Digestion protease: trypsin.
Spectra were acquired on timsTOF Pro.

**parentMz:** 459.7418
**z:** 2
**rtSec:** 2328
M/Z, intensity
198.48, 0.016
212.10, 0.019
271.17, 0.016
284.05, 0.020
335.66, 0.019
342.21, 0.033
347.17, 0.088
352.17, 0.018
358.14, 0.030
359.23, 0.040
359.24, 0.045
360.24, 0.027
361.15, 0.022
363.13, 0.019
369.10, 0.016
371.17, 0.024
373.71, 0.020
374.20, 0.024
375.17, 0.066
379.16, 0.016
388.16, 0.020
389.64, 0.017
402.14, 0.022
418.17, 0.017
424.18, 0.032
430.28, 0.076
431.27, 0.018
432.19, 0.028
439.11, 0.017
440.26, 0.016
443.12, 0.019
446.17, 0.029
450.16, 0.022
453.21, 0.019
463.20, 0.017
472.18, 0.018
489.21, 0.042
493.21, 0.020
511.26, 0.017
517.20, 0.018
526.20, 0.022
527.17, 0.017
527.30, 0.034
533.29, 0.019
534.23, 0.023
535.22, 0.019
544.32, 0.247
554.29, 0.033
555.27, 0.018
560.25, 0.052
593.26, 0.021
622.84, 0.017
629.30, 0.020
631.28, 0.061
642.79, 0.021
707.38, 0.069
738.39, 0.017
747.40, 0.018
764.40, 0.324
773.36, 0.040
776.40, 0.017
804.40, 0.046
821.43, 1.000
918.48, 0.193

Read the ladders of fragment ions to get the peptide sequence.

For precursor m/z 459.7418 and charge 2+: neutral mass 917.469 Da.

y ladder as read from the C-terminus, with water plus a proton (19.018) as the base:
y? 359.24: +340.22 = an unassigned stretch
y? 430.28: +71.04 = A
y? 544.32: +114.04 = N
y? 707.38: +163.06 = Y
y? 764.40: +57.02 = G
y? 821.43: +57.03 = G
MH+ minus the last y ion: 97.05 = P

b series, N-terminal residue first, counted from a proton (1.007):
b? 375.17: +374.16 = an unassigned stretch
b? 489.21: +114.04 = N
b? 560.25: +71.04 = A
b? 631.28: +71.03 = A
End of the b ladder to MH+ - H2O: 269.19 = a gap, perhaps L/I + R

Result: PGGYNAA(269.19 Da), incomplete where a mass is shown.

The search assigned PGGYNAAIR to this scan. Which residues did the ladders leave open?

269.19: IR, 269.185 by calculation
Its calculated mass is 917.472 Da, and the precursor gives 917.469.

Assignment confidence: very high, 99%
Peak annotations: 342.21 = y3-NH3, 347.17 = a4, 359.24 = y3, 374.20 = y7-NH3^2, 375.17 = b4, 430.28 = y4, 472.18 = b5-NH3, 489.21 = b5, 527.30 = y5-NH3, 544.32 = y5, 560.25 = b6, 631.28 = b7, 707.38 = y6, 764.40 = y7, 804.40 = y8-NH3, 821.43 = y8, 918.48 = p